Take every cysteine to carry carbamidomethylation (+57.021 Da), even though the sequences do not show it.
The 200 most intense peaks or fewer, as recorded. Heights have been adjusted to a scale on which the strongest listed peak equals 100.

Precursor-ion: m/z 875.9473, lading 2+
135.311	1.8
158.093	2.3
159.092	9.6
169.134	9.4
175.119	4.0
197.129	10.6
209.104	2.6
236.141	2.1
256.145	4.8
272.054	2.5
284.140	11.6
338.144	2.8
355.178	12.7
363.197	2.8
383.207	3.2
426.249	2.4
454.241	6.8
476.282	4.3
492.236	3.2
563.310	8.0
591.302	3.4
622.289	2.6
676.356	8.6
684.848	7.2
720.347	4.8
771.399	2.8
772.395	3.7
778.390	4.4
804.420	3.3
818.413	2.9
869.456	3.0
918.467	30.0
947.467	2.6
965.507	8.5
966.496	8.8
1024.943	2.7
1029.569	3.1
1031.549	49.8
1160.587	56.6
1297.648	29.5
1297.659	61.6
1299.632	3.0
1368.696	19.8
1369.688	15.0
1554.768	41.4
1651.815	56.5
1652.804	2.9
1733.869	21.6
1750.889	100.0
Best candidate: VPWAHELNQAELTSR
Assignment confidence: secure, 99%
Also possible: none
Modifications: none
Chemical formula: C77H119N23O24
Calculated monoisotopic mass: 1749.8798 Da
Mass error: +0.1 ppm
Bonds covered: 12 of 14
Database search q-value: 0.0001
Protein: ATP synthase mitochondrial F1 complex assembly factor 2 (LOC113493295, A0A7E5VFC0)
Location: 236-250
Species: Trichoplusia ni
Precursor neutral mass: 1749.880 Da
Order not shown by the fragments: A10-E11, T13-S14
Peaks accounted for: 158.093 -> y1-NH3 | 159.092 -> W immonium | 169.134 -> a2 | 175.119 -> y1 | 197.129 -> b2 | 209.104 -> int AH | 256.145 -> int PW-CO | 284.140 -> int PW | 338.144 -> int AHE | 355.178 -> int PWA | 363.197 -> y3 | 383.207 -> b3 | 426.249 -> a4 | 454.241 -> b4 | 476.282 -> y4 | 492.236 -> int PWAH | 563.310 -> a5 | 591.302 -> b5 | 676.356 -> y6 | 684.848 -> y12 2+ | 720.347 -> b6 | 804.420 -> y7 | 918.467 -> y8 | 947.467 -> b8 | 1031.549 -> y9 | 1160.587 -> y10 | 1297.648 -> y11 | 1368.696 -> y12 | 1554.768 -> y13 | 1651.815 -> y14 | 1750.889 -> precursor

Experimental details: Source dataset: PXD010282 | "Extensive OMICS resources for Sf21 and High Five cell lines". Species in the dataset: Spodoptera frugiperda and Trichoplusia ni. Sample details: strain: High Five; material: cells; extract: tryptic peptides, high pH reversed-phase prefractionated; method: MaxQuant Andromeda peak list, HCD FTMS. Protein digestion was performed with trypsin. Note that fragments of known charge are reported as if singly charged.